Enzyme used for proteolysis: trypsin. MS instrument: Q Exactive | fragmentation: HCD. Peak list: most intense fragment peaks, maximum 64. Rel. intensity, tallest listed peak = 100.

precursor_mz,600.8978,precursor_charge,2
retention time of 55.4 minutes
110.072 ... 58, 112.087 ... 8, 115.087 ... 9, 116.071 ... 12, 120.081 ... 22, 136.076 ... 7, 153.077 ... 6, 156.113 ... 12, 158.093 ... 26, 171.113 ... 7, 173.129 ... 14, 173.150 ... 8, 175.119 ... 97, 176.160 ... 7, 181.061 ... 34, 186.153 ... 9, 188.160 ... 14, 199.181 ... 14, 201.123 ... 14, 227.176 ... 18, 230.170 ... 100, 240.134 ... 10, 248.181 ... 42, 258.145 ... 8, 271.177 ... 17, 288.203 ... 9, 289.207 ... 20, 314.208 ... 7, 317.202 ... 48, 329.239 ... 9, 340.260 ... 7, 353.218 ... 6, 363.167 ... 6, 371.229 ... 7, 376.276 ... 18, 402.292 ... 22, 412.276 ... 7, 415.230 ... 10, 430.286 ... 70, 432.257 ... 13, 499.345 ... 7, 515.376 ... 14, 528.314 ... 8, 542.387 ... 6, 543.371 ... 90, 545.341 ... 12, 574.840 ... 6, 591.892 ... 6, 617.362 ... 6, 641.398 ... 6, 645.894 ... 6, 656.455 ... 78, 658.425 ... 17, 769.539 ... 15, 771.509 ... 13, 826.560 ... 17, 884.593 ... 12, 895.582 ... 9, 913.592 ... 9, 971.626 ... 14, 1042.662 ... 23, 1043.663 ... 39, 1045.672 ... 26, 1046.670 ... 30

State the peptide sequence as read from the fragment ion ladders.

Taking the precursor at m/z 600.8978 with its charge of 2+, we get a neutral mass of 1199.781 Da.

Beginning at water plus a proton (19.018), read the y ions from the C-terminus:
y1 175.119: +156.101 = R
y2 288.203: +113.084 = L/I
y4 432.257: +144.054 = a gap consistent with G + S
y5 545.341: +113.084 = L/I
y6 658.425: +113.084 = L/I
y7 771.509: +113.084 = L/I
y8 884.593: +113.084 = L/I
Subtract the last y ion from the whole peptide (MH+): 316.20 = S with the terminal +229.16

The b ions, taken from the N-terminus, build up from a proton (1.007):
b1 317.202: +316.195 = S with the terminal +229.16
b2 430.286: +113.084 = L/I
b3 543.371: +113.085 = L/I
b4 656.455: +113.084 = L/I
b5 769.539: +113.084 = L/I
b6 826.560: +57.021 = G
b7 913.592: +87.032 = S
Last b -> MH+ - H2O (whole peptide): 269.19 = a gap consistent with L/I + R

Answer: the peptide is (+229.16)-SLILLGSLR, with calculated mass 1199.780 Da. These steps cannot tell L from I.

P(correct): 0.99
Assigned peaks: {"y1": 175.119, "y2": 288.203, "y4": 432.257, "y5": 545.341, "y6": 658.425, "y7": 771.509, "y8": 884.593, "b1": 317.202, "b2": 430.286, "b3": 543.371, "b4": 656.455, "b5": 769.539, "b6": 826.560, "b7": 913.592, "y1-17": 158.093, "y2-17": 271.177, "y4-17": 415.230, "y5-17": 528.314, "y6-17": 641.398, "b2-18": 412.276, "b7-18": 895.582, "a1": 289.207, "a2": 402.292, "a3": 515.376, "precursor-18(2+)": 591.892, "int. LG": 171.113, "int. SL-28": 173.129, "int. LI-28": 199.181, "int. SL": 201.123, "int. LI": 227.176, "int. LGS-18": 240.134, "int. LGS": 258.145, "int. LIL": 340.260, "int. LLGS": 371.229, "immonium R-17": 112.087, "whole tag": 230.170}